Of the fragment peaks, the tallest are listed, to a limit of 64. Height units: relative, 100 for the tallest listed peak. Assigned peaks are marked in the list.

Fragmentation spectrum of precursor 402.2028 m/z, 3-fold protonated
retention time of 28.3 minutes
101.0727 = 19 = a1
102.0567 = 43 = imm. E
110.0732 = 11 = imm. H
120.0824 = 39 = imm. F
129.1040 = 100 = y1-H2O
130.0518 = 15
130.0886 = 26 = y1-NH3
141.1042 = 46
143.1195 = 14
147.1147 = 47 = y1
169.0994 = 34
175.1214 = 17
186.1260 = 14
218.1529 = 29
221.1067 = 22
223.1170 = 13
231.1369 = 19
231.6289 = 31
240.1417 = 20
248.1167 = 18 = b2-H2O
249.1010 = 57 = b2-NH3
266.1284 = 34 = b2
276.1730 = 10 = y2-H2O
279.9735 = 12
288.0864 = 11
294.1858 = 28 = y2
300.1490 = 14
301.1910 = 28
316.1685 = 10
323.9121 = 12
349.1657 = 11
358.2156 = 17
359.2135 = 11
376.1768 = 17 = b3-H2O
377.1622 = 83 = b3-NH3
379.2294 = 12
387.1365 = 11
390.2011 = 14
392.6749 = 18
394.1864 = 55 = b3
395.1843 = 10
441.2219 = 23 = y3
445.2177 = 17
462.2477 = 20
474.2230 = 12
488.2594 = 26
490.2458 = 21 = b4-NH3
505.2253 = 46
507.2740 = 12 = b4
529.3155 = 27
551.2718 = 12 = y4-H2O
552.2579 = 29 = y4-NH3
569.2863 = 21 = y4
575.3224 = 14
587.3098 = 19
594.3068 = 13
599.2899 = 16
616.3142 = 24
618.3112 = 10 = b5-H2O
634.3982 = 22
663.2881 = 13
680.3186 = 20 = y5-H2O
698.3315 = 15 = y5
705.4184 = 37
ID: QHQIEQM[Oxidation]FK
ID confidence: 99%
Modified residues: oxidation on M7 | Precursor mass error: +13.2 ppm | Cleavages seen: 7 of 8 | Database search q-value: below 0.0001 | Observed mass: 1203.587 Da

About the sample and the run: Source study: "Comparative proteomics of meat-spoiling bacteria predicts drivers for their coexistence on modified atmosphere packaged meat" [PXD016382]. Sample conditions: material: bacterial cells; medium: meat simulation medium; time: exponential growth phase. Digestion: trypsin. MS instrument: Q Exactive HF-X | fragmentation: HCD.